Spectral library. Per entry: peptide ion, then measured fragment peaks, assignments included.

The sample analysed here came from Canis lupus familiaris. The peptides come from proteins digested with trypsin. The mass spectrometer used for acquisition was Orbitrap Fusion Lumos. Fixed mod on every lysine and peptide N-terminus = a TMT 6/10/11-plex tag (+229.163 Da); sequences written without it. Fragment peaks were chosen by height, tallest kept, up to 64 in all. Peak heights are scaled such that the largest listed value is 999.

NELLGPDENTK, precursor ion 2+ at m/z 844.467
102.201 39
105.609 41
108.264 38
124.335 55
137.463 56
143.189 49
147.931 56
147.976 999
148.582 51
160.623 52
170.052 48
174.306 70
181.749 59
224.889 59
230.170 535 tag ion
231.302 71
259.938 59
325.902 77
344.214 110 b_1
355.252 67
375.347 65
376.276 131 y_1
445.261 129 a_2
455.693 84
473.256 449 b_2
477.325 106 y_2
558.347 154 a_3
563.336 64
586.339 365 b_3
591.370 108 y_3
609.305 66
628.392 77
699.424 260 b_4
720.409 208 y_4
756.443 140 b_5
835.955 79 parent-NH3++
931.632 78
932.489 84 y_6
968.525 98 b_7
989.512 316 y_7
1102.590 189 y_8
1530.796 82
1532.810 113
1551.636 69
Posterior probability: 99%

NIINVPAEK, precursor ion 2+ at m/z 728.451
108.829 20
110.071 28
132.285 28
135.484 25
136.075 31
148.919 28
164.152 36
164.427 39
165.653 31
194.912 31
230.170 472 tag ion
262.070 31
265.361 35
273.211 37
290.240 36
313.242 39
316.218 78 a_1
344.213 357 b_1
351.312 56
363.564 40
376.275 229 y_1
386.259 42
429.302 218 a_2
457.297 313 b_2
505.318 100 y_2
515.079 33
570.382 249 b_3
673.409 999 y_4
683.152 39
684.425 633 b_4
701.362 40
719.938 70 parent-NH3++
755.497 98 a_5
772.480 71 y_5
783.492 288 b_5
807.269 46
886.519 174 y_6
947.655 41
999.604 121 y_7
1041.683 38
1112.688 45 y_8
1148.637 42
1221.858 50
1297.767 101
1300.770 45
Posterior probability: 99%